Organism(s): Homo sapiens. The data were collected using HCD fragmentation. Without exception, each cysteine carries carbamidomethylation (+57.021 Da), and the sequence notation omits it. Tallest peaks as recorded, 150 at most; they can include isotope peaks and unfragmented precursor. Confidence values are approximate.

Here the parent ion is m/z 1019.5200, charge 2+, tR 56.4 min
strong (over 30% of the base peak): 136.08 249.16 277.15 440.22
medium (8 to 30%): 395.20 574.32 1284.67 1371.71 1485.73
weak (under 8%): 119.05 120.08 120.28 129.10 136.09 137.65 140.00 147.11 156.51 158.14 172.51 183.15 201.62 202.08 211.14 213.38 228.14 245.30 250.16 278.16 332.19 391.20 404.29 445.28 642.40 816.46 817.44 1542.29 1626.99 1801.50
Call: LYYINSPELELEELNAK
Conf.: 0.99
Theoretical neutral mass: 2037.0306 Da
Mass error: -2.5 ppm
Protein: [Pyruvate dehydrogenase (acetyl-transferring)] kinase isozyme 1, mitochondrial (PDK1, Q15118)
Location: 242-258
Species: Homo sapiens
Measured neutral mass: 2037.025 Da
Fragment assignments: a2 = 249.16, Y immonium = 136.08, b2 = 277.15, b3 = 440.22, y11 = 1284.67, y13 = 1485.73, y5 = 574.32, y12 = 1371.71, int(YIN) = 391.20, a2 M+1 = 250.16, y3 = 332.19, y4 = 445.28, y1-18 = 129.10, int(NS) = 202.08, b2 M+1 = 278.16, y1 = 147.11, int(IN) = 228.14